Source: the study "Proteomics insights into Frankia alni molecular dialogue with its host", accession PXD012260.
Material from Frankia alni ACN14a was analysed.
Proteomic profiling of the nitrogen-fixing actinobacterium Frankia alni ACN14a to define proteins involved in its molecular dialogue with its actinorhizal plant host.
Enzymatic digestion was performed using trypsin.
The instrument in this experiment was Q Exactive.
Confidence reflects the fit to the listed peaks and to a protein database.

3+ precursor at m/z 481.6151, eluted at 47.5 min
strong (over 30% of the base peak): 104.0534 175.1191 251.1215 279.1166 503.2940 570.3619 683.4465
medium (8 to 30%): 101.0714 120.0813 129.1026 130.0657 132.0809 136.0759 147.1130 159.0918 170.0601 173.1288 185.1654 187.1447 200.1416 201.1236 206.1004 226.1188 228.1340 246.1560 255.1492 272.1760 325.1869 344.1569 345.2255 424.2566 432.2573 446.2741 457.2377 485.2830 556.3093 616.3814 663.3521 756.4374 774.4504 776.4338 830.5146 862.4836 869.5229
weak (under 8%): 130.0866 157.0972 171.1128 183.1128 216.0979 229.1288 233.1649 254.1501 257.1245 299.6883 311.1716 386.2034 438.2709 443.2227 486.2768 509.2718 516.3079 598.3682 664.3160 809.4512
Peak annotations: y_5 at 503.29; y_1 at 175.12; b_5 at 556.31; y_8 at 774.45; y_8-H2O at 756.44; b_2 at 201.12; y_4 at 446.27; y_6 at 616.38; y_5-H2O at 485.28; immonium Q at 101.07; a_2 at 173.13; y_9-H2O at 869.52; y_3 at 345.23; int. SQQ at 344.16; b_4 at 457.24; y_2 at 246.16; int. SQQV at 443.22; b_3-H2O at 311.17; y_6-H2O^2+ at 299.69; y_2-NH3 at 229.13; y_6-H2O at 598.37; b_2-H2O at 183.11; b_8-H2O at 809.45
Sequences that fit: {"LSQQVLGTLGTVAR": "confident"}
Mods: none
Chemical formula: C62H111N19O20
Theoretical neutral mass: 1441.8253 Da
Mass error: -1.3 ppm
Share of listed intensity explained: 35%
Bonds covered: 10 of 13
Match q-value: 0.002
From protein: Molecular chaperone Hsp18 (Small heat shock protein) (Hsp18, Q0RIJ5)
Protein positions: 14-27